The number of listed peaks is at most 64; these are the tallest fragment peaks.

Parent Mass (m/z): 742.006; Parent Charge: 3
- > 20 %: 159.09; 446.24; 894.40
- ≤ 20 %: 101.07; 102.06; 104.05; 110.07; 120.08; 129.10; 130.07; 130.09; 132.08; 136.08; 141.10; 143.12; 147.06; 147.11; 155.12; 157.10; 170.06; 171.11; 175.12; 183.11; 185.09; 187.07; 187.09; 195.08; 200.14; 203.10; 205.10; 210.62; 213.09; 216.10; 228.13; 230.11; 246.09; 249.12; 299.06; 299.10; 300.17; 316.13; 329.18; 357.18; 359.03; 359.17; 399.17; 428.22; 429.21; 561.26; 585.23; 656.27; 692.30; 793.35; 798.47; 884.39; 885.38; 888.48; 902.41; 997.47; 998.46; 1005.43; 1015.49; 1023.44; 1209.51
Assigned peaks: {"175.12": "y1", "446.24": "y4", "561.26": "y5", "692.30": "y6", "793.35": "y7", "894.40": "y8", "1023.44": "y9", "1209.51": "y10", "171.11": "b2", "228.13": "b3", "357.18": "b4", "902.41": "b9", "1015.49": "b10", "428.22": "y4-H2O", "429.21": "y4-NH3", "1005.43": "y9-H2O", "585.23": "b6-NH3", "656.27": "b7-NH3", "884.39": "b9-H2O", "885.38": "b9-NH3", "997.47": "b10-H2O", "998.46": "b10-NH3", "143.12": "a2", "200.14": "a3", "329.18": "a4", "157.10": "internal PS-CO", "185.09": "internal PS", "187.07": "internal GE", "203.10": "internal TT", "213.09": "internal DP", "230.11": "internal TQ", "246.09": "internal MN", "300.17": "internal LW", "316.13": "internal WE", "101.07": "Imm-Q", "102.06": "Imm-E", "104.05": "Imm-M", "159.09": "Imm-W"}
Ranked matches:
#1 GLGEMNATQLWETTMDPSSR (prob. 99%)
PTMs: none
Chemical formula: C92H146N26O34S2
Matched intensity: 80%
Backbone bonds with an ion: 12 of 19
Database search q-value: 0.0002
From protein: DNA gyrase subunit B (gyrB, P05652)
Location: 575-594

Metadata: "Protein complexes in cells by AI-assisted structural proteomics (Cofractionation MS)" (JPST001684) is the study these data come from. The biological source of the sample is Bacillus subtilis subsp. subtilis str. 168. The sample: strain: 168. Digestion protease: trypsin. Spectra from Q Exactive.